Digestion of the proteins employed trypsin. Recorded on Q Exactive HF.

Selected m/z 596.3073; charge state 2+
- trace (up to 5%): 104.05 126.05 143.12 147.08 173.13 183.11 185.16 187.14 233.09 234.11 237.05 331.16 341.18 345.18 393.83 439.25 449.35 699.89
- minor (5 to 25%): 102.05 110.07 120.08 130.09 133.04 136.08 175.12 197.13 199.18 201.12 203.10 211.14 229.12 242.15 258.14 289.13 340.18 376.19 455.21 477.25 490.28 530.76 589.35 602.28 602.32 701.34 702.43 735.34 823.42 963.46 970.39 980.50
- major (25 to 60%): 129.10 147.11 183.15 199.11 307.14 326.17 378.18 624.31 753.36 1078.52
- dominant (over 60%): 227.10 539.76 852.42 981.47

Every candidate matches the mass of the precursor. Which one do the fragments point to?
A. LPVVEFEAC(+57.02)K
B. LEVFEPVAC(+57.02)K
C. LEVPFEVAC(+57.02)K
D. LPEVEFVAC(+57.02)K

Option D. The b and y ion matches total 7 for A, 6 for B, 8 for C and 13 for D.

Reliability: high, 99%
Peak identities:
  102.05 Imm-E
  120.08 Imm-F
  129.10 y1-H2O+
  130.09 y1-NH3+
  133.04 Imm-C(cam)
  147.11 y1+
  183.15 a2+
  199.11 int PE-CO
  201.12 int EV-CO
  211.14 b2+
  227.10 int PE
  229.12 int EV
  289.13 y2-H2O+
  307.14 y2+
  326.17 int PEV
  340.18 b3+
  376.19 int VEF
  378.18 y3+
  439.25 b4+
  455.21 int PEVE
  477.25 y4+
  530.76 y9-H2O++
  539.76 y9++
  602.28 int PEVEF
  624.31 y5+
  701.34 int PEVEFV
  735.34 y6-H2O+
  753.36 y6+
  852.42 y7+
  963.46 y8-H2O+
  981.47 y8+
  1078.52 y9+